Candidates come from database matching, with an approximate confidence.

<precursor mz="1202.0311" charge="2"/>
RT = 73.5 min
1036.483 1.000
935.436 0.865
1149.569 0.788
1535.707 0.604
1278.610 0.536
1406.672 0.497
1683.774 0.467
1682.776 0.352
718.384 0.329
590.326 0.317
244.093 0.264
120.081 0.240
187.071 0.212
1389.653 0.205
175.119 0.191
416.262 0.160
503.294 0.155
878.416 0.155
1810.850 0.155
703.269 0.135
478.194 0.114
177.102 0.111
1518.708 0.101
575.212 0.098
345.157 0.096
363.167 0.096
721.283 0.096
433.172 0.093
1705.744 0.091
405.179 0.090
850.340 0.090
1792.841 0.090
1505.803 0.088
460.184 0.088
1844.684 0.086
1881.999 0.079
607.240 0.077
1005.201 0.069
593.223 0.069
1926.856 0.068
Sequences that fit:
1. GEGFSDQFEQEITGC[Carbamidomethyl]GASSGALR (prob. 0.99)
Chemical formula: C99H151N29O39S | Explained intensity: 89% | Bonds covered: 17 of 22 | Protein: DENN domain-containing protein 1C (DENND1C, Q8IV53) | Protein positions: 398-420 | Taxon: Homo sapiens | Measured neutral mass: 2402.048 Da | Order not shown by the fragments: G1-E2, F4-S5, G16-A17, G20-L22
Ions assigned: 120.081 -> Imm-F, 175.119 -> y1, 187.071 -> b2, 244.093 -> b3, 405.179 -> int(QFE), 416.262 -> y4, 460.184 -> b5-H2O, 478.194 -> b5, 503.294 -> y5, 575.212 -> b6-H2O, 590.326 -> y6, 593.223 -> b6, 703.269 -> b7-H2O, 718.384 -> y8, 721.283 -> b7, 850.340 -> b8-H2O, 878.416 -> y9, 935.436 -> y10, 1036.483 -> y11, 1149.569 -> y12, 1278.610 -> y13, 1389.653 -> y14-NH3, 1406.672 -> y14, 1535.707 -> y15, 1682.776 -> y16, 1683.774 -> y16 isotope, 1792.841 -> y17-H2O, 1810.850 -> y17

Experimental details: The sample originates from Homo sapiens. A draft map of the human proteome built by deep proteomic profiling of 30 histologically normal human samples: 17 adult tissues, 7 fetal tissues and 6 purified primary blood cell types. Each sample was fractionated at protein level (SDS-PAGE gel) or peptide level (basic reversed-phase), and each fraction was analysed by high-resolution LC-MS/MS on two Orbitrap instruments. The enzyme used for digestion was trypsin. The experiment used HCD for fragmentation.